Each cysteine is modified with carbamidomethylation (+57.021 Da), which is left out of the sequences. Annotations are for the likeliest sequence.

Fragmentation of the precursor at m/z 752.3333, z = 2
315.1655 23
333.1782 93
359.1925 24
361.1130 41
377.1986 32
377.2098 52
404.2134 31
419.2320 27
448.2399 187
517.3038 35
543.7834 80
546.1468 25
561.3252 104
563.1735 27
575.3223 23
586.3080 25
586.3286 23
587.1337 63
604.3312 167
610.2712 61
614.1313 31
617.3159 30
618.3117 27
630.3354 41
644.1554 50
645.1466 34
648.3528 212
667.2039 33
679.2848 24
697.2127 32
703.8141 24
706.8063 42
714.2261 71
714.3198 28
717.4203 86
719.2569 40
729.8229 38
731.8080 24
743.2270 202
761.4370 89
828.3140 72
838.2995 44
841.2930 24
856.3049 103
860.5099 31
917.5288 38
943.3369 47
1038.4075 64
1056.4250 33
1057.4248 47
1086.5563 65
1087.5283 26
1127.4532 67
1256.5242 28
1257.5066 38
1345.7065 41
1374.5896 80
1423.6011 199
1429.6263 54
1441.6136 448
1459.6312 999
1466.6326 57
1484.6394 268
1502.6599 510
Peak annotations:
377.1986 → y3 +ETK
448.2399 → y4 +A
561.3252 → y5 +L
648.3528 → y6 +S
761.4370 → y7 +I
860.5099 → y8 +V
917.5288 → y9 +G
361.1130 → b3 +DMN
587.1337 → b5 +SD(al)
644.1554 → b6 +G
743.2270 → b7 +V
856.3049 → b8 +I
943.3369 → b9 +S
1056.4250 → b10 +L
1127.4532 → b11 +A
1256.5242 → b12 +E
359.1925 → y3-H2O
630.3354 → y6-H2O
838.2995 → b8-H2O
1038.4075 → b10-H2O
828.3140 → a8
ID: DMNSDGVISLAETK plus an aluminium ion in place of three protons (+23.958 Da), site not determined (prob. 90%)
Source protein: TonB-dependent receptor (CCNA_03248, A0A0H3CB68); Taxon: Caulobacter vibrioides

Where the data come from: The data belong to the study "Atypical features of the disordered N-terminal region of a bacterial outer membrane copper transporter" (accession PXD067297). The biological source of the sample is Caulobacter vibrioides NA1000. Conditions of this sample: strain: NA1000; medium: PYE. The proteins underwent trypsin digestion. The instrument in this experiment was timsTOF Pro.